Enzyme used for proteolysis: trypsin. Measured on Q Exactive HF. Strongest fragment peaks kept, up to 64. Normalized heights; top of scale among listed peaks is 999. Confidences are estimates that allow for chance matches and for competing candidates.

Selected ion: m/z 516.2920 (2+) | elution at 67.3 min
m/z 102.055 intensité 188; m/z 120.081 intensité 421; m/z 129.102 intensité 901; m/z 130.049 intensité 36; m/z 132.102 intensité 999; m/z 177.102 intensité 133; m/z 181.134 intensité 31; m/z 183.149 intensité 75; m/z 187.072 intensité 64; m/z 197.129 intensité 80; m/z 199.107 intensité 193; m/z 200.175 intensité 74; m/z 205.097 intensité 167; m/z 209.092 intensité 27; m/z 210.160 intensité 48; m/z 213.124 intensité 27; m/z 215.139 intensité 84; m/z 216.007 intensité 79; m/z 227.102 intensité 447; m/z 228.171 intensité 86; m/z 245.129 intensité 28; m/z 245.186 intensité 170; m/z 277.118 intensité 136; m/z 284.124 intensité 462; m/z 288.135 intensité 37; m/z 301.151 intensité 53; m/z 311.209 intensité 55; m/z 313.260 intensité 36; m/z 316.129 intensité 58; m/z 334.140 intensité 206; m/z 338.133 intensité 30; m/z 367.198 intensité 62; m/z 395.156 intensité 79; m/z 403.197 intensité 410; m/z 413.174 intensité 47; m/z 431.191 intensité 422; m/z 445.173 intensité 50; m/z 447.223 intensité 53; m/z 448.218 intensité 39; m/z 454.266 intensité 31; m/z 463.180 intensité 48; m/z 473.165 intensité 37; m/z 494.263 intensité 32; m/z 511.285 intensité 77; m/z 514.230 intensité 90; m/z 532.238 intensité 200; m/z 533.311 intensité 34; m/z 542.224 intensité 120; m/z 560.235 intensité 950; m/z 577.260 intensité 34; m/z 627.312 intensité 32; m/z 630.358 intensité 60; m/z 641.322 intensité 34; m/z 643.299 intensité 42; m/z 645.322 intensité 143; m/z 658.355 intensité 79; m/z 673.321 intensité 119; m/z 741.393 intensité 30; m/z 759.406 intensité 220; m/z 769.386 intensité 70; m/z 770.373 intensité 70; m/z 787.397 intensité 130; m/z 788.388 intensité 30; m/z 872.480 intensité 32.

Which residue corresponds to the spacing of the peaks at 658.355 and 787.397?
Between the peaks lies a gap of 129.042, matching glutamate (E), for which the residue mass is 129.043.

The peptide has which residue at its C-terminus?
Leucine or isoleucine, written L/I.

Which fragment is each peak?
{"132.102": "y_1", "245.186": "y_2", "228.171": "b_2", "454.266": "b_4", "511.285": "b_5", "658.355": "b_6", "787.397": "b_7", "210.160": "b_2-H2O", "494.263": "b_5-NH3", "769.386": "b_7-H2O", "770.373": "b_7-NH3", "200.175": "a_2", "630.358": "a_6", "759.406": "a_7", "284.124": "PEG internal", "316.129": "EGF-H2O internal", "334.140": "EGF internal", "431.191": "PEGF internal", "447.223": "GFEI internal", "463.180": "EGFE internal", "560.235": "PEGFE internal", "673.321": "PEGFEI internal", "102.055": "imm E", "120.081": "imm F"}

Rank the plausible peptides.
* KVPEGFEIL: 99%

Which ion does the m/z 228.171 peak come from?
The annotation at m/z 228.171 is b_2, which stands for the first 2 residues (KV), charge 1+.

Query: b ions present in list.
b2, b4, b5, b6 and b7.

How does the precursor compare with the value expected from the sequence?
By calculation the m/z is 516.2922, which means an error of -0.4 ppm.

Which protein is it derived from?
GMP synthase [glutamine-hydrolyzing] subunit A (guaAA, Q58970), residues 131 to 139.